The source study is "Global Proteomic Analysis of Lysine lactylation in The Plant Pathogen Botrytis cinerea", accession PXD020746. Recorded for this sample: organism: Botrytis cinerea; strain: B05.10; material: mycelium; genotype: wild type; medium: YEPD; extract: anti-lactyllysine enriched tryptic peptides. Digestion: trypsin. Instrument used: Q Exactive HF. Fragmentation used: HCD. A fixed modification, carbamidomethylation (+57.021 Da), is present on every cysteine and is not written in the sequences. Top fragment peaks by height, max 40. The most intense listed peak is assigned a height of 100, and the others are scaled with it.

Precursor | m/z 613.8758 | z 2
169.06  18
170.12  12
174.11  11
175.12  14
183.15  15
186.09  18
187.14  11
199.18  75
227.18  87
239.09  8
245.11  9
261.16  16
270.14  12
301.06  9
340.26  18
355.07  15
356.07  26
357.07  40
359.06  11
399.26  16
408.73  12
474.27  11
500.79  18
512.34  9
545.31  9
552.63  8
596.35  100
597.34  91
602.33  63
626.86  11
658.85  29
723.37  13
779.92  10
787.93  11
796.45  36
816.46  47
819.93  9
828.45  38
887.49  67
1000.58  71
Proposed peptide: ILLAK(hib)GANVNK (prob. 90%)
Theoretical neutral mass: 1225.7394 Da
Intensity explained: 49%
Bond coverage: 7 of 10
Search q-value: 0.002
Neutral mass: 1225.737 Da
Order taken from the database: N8-V9, N10-K11
What each peak is: 261.16 is y2 | 474.27 is y4 | 545.31 is y5 | 602.33 is y6 | 816.46 is y7 | 408.73 is y7++ | 887.49 is y8 | 1000.58 is y9 | 500.79 is y9++ | 227.18 is b2 | 340.26 is b3 | 199.18 is a2 | 186.09 is int AN | 399.26 is int LAK(hib) | 512.34 is int LLAK(hib)